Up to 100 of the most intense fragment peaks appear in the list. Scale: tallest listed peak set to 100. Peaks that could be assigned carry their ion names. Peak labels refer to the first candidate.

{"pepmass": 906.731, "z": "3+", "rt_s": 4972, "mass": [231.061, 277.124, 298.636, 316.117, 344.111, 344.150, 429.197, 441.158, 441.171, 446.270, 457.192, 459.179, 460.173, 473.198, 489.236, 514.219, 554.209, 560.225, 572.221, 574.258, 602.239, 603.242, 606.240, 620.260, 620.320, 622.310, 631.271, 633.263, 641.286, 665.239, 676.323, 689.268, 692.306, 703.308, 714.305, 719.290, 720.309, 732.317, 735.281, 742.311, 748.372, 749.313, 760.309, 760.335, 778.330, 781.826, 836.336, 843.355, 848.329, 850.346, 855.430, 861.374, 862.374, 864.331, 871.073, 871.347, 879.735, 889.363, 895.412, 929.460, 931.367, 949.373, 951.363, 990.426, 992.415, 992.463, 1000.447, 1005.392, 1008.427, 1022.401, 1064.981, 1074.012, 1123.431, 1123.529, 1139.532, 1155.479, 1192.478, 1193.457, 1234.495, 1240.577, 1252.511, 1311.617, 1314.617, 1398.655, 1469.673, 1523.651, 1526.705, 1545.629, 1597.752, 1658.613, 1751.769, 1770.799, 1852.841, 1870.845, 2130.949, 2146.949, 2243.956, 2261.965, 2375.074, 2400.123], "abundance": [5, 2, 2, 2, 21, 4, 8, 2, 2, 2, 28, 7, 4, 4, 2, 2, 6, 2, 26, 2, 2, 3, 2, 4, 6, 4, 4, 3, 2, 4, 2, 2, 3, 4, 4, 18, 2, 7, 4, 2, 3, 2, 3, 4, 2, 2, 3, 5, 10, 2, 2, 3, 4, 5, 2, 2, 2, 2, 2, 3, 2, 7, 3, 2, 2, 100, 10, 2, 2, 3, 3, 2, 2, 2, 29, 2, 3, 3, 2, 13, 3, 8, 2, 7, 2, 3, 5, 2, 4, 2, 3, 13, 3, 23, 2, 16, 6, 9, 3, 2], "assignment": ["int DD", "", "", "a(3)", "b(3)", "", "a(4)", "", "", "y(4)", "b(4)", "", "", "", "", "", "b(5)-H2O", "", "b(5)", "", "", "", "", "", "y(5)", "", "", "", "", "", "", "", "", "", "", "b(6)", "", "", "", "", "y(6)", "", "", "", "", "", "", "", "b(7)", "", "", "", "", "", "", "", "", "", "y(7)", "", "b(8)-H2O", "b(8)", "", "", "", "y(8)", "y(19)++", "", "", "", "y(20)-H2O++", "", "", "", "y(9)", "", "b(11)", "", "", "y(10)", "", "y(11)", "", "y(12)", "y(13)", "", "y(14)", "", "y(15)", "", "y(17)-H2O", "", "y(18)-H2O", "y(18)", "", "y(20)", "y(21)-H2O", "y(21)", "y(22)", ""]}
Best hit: (ac)-ADDLDFETGDAGASATFPM(ox)QC(pam)SALR - 0.99
Modifications: acetylation on the N-terminus, oxidation on M19 and propionamide on C21
Calculated mass: 2717.1585 Da
Share of listed intensity explained: 67%
Bond coverage: 18 of 24
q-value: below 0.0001
Measured neutral mass: 2717.171 Da

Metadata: The sample was prepared from Homo sapiens. The digesting enzyme was trypsin. The instrument in this experiment was timsTOF Pro.